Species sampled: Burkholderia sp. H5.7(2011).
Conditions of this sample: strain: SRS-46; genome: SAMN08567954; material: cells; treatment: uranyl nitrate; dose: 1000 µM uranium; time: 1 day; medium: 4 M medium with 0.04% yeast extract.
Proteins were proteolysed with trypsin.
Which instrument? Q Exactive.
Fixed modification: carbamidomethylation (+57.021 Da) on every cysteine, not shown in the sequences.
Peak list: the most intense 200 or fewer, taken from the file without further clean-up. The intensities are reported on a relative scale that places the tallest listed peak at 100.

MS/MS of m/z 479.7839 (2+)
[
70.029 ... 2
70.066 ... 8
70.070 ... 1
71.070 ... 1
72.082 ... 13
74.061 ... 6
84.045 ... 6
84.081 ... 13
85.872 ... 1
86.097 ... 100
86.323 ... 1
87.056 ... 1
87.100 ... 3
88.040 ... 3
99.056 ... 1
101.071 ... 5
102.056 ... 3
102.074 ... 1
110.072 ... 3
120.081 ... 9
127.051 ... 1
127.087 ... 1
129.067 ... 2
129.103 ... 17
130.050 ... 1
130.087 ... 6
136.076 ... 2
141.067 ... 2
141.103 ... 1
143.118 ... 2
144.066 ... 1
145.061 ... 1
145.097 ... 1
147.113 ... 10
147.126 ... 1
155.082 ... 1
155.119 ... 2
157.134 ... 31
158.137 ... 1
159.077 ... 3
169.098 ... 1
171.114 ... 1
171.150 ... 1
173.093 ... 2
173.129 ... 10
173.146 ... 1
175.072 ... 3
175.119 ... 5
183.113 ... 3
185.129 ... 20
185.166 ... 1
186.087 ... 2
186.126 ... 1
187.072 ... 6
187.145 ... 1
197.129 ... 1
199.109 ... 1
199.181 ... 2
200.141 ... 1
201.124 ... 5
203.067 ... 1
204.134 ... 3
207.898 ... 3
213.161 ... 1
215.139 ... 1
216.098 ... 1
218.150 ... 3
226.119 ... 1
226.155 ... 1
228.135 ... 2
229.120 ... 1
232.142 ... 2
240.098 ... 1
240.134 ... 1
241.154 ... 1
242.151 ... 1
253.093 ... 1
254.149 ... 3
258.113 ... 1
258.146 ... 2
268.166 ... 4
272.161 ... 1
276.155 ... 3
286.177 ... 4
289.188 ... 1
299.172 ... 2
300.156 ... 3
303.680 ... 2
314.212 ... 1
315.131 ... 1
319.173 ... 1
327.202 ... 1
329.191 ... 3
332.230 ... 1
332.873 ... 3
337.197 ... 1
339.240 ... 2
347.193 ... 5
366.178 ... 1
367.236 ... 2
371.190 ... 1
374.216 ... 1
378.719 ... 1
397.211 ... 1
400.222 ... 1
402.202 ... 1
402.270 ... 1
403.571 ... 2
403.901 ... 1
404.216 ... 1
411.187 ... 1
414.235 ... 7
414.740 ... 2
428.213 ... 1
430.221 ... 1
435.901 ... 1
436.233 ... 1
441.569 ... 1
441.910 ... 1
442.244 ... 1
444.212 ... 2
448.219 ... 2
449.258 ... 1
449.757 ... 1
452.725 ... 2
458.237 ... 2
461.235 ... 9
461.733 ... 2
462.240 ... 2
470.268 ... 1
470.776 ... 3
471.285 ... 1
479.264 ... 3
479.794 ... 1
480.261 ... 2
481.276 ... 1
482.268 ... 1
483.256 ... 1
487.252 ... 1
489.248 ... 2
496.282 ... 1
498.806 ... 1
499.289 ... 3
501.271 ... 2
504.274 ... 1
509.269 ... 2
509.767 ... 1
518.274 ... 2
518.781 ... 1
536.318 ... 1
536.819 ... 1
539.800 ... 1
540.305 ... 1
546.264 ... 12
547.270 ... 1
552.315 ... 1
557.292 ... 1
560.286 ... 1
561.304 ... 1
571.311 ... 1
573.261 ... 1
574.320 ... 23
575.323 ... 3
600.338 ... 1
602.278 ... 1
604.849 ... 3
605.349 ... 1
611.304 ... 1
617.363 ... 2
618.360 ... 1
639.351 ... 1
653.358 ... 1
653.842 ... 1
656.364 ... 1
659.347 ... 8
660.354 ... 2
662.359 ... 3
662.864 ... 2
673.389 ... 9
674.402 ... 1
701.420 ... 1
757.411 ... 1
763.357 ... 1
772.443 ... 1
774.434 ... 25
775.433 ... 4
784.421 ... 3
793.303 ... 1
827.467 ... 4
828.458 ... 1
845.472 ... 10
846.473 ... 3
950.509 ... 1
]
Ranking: {"LATVLNAEK": "99%"}
Chemical formula: C42H75N11O14
Precursor error: +3.9 ppm
Bonds covered: 8 of 8
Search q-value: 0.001
Measured neutral mass: 957.553 Da
Stretches of unproven order: none
Ions assigned:
m/z 72.082: imm V
m/z 74.061: imm T
m/z 84.045: imm E-H2O
m/z 84.081: imm K-NH3
m/z 86.097: imm L/I
m/z 87.056: imm N
m/z 87.100: imm L/I 13C
m/z 102.056: imm E
m/z 129.103: y1-H2O
m/z 130.087: y1-NH3
m/z 145.097: int(AT-CO)
m/z 147.113: y1
m/z 155.082: int(AT-H2O)
m/z 157.134: a2
m/z 158.137: a2 13C
m/z 173.093: int(AT)
m/z 173.129: int(TV-CO)
m/z 183.113: int(TV-H2O)
m/z 185.129: b2
m/z 185.166: int(VL-CO)
m/z 186.087: int(NA)
m/z 200.141: int(LN-CO)
m/z 201.124: int(TV)
m/z 213.161: int(VL)
m/z 228.135: int(LN)
m/z 254.149: int(ATV-H2O)
m/z 258.146: y2-H2O
m/z 268.166: b3-H2O
m/z 272.161: int(ATV)
m/z 276.155: y2
m/z 286.177: b3
m/z 299.172: int(LNA)
m/z 315.131: int(NAE)
m/z 327.202: int(VLN)
m/z 337.197: y6++
m/z 347.193: y3
m/z 367.236: b4-H2O
m/z 378.719: y7-H2O++
m/z 414.235: y8-H2O++
m/z 414.740: y8-H2O++ 13C
m/z 428.213: int(LNAE)
m/z 444.212: y4-NH3
m/z 461.235: y4
m/z 462.240: y4 13C
m/z 470.776: p-H2O++
m/z 557.292: y5-NH3
m/z 574.320: y5
m/z 575.323: y5 13C
m/z 656.364: y6-NH3
m/z 673.389: y6
m/z 757.411: y7-NH3
m/z 774.434: y7
m/z 775.433: y7 13C
m/z 827.467: y8-H2O
m/z 845.472: y8
m/z 846.473: y8 13C